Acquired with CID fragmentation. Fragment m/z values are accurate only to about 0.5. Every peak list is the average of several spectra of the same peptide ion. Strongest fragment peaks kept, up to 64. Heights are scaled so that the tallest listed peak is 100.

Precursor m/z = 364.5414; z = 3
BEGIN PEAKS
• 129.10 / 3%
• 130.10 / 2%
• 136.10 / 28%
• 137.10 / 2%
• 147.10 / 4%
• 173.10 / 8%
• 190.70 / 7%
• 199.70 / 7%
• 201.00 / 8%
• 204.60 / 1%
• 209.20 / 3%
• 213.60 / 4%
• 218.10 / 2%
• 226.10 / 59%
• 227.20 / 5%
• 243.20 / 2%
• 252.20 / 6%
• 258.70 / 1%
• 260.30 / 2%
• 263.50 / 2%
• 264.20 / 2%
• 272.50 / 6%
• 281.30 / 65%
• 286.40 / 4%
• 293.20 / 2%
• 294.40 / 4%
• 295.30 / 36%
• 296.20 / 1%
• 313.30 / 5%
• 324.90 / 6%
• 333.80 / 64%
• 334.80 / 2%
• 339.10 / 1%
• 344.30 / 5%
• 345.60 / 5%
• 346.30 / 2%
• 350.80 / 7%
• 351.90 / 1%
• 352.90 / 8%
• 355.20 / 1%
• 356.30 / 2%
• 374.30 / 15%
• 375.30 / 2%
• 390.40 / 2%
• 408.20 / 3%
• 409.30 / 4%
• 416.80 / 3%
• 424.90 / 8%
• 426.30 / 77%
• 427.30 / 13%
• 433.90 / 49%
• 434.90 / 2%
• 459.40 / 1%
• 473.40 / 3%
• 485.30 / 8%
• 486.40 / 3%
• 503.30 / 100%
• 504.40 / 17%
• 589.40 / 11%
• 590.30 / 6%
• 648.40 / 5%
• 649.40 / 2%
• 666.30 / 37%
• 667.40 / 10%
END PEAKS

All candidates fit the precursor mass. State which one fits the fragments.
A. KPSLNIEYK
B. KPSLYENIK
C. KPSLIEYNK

B, sequence KPSLYENIK.

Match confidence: firm
Identified fragments:
147.10: y1
260.30: y2
374.30: y3
503.30: y4
252.20: y4++
666.30: y5
333.80: y5++
433.90: y7++
226.10: b2
313.30: b3
426.30: b4
589.40: b5
295.30: b5++
416.80: b7++
129.10: y1-H2O
485.30: y4-H2O
648.40: y5-H2O
424.90: y7-H2O++
136.10: imm(Y)
375.30: y3 13C
427.30: b4 13C
486.40: y4-H2O 13C
504.40: y4 13C
590.30: b5 13C
649.40: y5-H2O 13C
667.40: y5 13C